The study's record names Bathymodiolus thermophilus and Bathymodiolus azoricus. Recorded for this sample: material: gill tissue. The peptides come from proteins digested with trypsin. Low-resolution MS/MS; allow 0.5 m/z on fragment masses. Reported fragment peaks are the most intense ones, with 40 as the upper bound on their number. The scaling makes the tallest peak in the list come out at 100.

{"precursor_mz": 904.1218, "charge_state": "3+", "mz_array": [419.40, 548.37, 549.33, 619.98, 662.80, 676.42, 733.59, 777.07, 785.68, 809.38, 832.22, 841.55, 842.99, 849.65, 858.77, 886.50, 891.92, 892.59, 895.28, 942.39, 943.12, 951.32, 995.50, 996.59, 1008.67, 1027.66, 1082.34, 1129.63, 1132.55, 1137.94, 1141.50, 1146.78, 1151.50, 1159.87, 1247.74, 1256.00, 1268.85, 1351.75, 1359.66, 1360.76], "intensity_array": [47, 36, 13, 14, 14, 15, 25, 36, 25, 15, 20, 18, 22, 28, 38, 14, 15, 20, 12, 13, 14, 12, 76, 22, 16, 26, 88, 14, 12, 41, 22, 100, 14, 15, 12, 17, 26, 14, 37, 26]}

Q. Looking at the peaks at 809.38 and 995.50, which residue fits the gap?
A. Here the gap is 186.12, a match for tryptophan (W) with its residue mass of 186.08.

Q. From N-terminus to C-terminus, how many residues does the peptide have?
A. Length: 22 residues.

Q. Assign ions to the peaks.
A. 419.40 [y3]; 548.37 [y4]; 549.33 [y4 M+1]; 619.98 [b11²⁺]; 676.42 [b12²⁺]; 733.59 [b13²⁺]; 777.07 [b14²⁺]; 785.68 [y12²⁺]; 809.38 [y6]; 849.65 [b15-H2O²⁺]; 858.77 [b15²⁺]; 891.92 [y14²⁺]; 995.50 [y7]; 996.59 [y7 M+1]; 1008.67 [b17²⁺]; 1027.66 [b9]; 1082.34 [b18²⁺]; 1141.50 [b10 or y8-NH3]; 1146.78 [b19²⁺]; 1256.00 [y20²⁺]; 1268.85 [b21²⁺]; 1351.75 [b12]; 1359.66 [y10]; 1360.76 [y10 M+1]

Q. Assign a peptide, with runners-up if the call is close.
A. {"SILSNYHIVNPINSYWNFEPFR": 0.99}